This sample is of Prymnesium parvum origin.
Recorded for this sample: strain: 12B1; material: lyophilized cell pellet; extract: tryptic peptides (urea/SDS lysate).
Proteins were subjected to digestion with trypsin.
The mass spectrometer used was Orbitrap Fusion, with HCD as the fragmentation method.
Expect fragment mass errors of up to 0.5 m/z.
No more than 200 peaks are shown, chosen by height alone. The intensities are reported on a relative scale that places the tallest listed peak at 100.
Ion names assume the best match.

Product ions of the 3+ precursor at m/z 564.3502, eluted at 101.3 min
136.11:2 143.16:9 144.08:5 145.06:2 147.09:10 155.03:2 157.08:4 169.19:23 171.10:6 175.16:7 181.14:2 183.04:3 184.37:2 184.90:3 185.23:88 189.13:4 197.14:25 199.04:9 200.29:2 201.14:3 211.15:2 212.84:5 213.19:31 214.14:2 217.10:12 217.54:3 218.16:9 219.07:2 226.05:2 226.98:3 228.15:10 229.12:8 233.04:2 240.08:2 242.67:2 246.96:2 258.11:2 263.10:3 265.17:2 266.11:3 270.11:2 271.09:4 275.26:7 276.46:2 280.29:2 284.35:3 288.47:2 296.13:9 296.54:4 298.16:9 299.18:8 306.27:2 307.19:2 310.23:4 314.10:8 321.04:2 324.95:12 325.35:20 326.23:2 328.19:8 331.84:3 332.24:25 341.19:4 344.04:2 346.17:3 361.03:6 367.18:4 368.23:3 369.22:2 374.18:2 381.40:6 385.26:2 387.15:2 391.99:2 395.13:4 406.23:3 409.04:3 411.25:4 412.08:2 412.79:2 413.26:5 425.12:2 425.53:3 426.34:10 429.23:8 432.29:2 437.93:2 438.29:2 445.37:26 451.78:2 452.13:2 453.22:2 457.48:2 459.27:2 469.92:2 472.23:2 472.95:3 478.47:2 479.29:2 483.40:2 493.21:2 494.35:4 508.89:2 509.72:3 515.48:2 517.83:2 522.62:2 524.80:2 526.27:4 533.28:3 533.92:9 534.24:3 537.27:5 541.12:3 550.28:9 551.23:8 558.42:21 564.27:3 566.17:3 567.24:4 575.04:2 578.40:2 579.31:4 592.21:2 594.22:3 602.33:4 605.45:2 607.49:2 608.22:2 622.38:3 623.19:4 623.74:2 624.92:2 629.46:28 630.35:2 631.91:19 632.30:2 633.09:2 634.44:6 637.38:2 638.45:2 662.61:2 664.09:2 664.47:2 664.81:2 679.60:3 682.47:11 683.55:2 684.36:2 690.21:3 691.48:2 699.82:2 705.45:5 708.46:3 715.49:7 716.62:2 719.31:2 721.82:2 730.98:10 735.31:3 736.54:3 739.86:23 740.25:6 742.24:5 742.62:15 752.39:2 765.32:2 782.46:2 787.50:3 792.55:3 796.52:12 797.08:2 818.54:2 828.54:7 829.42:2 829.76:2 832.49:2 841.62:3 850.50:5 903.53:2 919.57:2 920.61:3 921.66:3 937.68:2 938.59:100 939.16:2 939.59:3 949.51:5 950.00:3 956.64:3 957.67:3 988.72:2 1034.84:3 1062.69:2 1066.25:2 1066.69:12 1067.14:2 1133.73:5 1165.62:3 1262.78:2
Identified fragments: 147.09 = y1 +K, 218.16 = y2 +A, 275.26 = y3 +G, 332.24 = y4 +G, 445.37 = y5 +L, 558.42 = y6 +I, 629.46 = y7 +A, 742.62 = y8 +L, 841.62 = y9 +V, 938.59 = y10 +P, 1066.69 = y11 +K, 533.92 = y11^2+, 631.91 = y13^2+ +PV, 682.47 = y14^2+ +T, 739.86 = y15^2+ +D, 796.52 = y16^2+ +L, 213.19 = b2 +VL, 328.19 = b3 +D, 429.23 = b4 +T, 526.27 = b5 +P, 850.50 = b8 +VKP, 1062.69 = b10 +VL, 1133.73 = b11 +A, 730.98 = y15-H2O^2+, 310.23 = b3-H2O, 411.25 = b4-H2O, 185.23 = a2, 630.35 = y7 isotope
Match: VLDTPVKPVLAILGGAK, almost certain, 99%
Modified residues: none; Formula: C79H139N19O21; Organism: Prymnesium parvum; Neutral mass: 1690.029 Da; Stretches of unproven order: none